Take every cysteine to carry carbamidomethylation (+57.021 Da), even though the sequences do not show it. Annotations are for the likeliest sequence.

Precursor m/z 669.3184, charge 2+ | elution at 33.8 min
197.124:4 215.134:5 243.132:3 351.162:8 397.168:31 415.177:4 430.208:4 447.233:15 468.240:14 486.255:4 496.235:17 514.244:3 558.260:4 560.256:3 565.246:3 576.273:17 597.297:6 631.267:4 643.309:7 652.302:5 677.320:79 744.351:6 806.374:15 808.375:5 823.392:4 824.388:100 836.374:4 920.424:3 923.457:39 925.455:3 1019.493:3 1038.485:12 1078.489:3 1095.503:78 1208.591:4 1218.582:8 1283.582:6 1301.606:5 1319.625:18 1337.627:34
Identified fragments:
824.388 → y6
677.320 → y5
1095.503 → y9
923.457 → y7
1337.627 → precursor
397.168 → b4-H2O
496.235 → b5-H2O
576.273 → y4
447.233 → y3
806.374 → y6-H2O
1038.485 → y8
643.309 → b6-H2O
744.351 → b7-H2O
558.260 → y4-H2O
486.255 → a5
1208.591 → y10
415.177 → b4
430.208 → y3-NH3
514.244 → b5
243.132 → b2
Interpretation: EIGDVFTEWNK
Confidence in the match: very high, 99%
Modifications: none; Formula: C61H88N14O20; Precursor mass error: -5.7 ppm; Intensity explained: 81%; Backbone bonds with an ion: 8 of 10; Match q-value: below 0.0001; Protein: 6-phosphogluconate dehydrogenase, decarboxylating (PDIGIT_LOCUS8259, A0A9W4XRT0); Measured neutral mass: 1336.622 Da; Residues the ladder does not order: W9-K11

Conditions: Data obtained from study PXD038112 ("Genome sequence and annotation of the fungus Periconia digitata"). The biological material was derived from Periconia digitata. Mycelium ground in liquid nitrogen, sequential Tris/NaCl/urea/guanidine extraction, reduction, alkylation, trypsin digestion, C18 cleanup; nanoUHPLC timsTOF Pro PASEF DDA, Aurora C18 column, 57 min gradient. Sample details: strain: Y3 (CNCM I-4278); material: mycelium. The proteins underwent trypsin digestion. Measurements were performed with timsTOF Pro as the instrument.